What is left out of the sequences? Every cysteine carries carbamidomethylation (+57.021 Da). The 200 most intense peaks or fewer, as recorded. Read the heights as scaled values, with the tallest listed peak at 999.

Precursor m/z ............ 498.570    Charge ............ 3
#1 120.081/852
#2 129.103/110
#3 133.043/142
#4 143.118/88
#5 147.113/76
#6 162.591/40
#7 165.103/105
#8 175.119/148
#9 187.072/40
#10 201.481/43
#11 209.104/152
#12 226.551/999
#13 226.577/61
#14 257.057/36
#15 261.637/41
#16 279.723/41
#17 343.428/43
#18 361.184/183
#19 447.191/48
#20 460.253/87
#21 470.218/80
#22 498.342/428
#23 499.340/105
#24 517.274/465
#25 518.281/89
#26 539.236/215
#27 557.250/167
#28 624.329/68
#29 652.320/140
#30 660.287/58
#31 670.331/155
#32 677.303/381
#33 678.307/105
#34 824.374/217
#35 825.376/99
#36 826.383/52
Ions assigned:
175.119 y1
361.184 y3
460.253 y4
517.274 y5
677.303 y6
824.374 y7
209.104 b2
470.218 b5
557.250 b6
670.331 b7
539.236 b6-H2O
652.320 b7-H2O
187.072 int GE
120.081 Imm-F
133.043 Imm-C(cam)
518.281 y5 13C
678.307 y6 13C
825.376 y7 13C
826.383 y7 13C2
Proposed peptide: AHGGFSIFCGVGER
Estimated confidence: 0.99
Matched intensity: 61%; Bond coverage: 9 of 13; Precursor neutral mass: 1492.688 Da; Order not shown by the fragments: A1-H2, G3-F5, G12-E13

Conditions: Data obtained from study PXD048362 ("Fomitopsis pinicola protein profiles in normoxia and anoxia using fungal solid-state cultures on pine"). The sample is from Fomitopsis pinicola. Proteins were cut into peptides with trypsin. Instrument used: Orbitrap Exploris 480.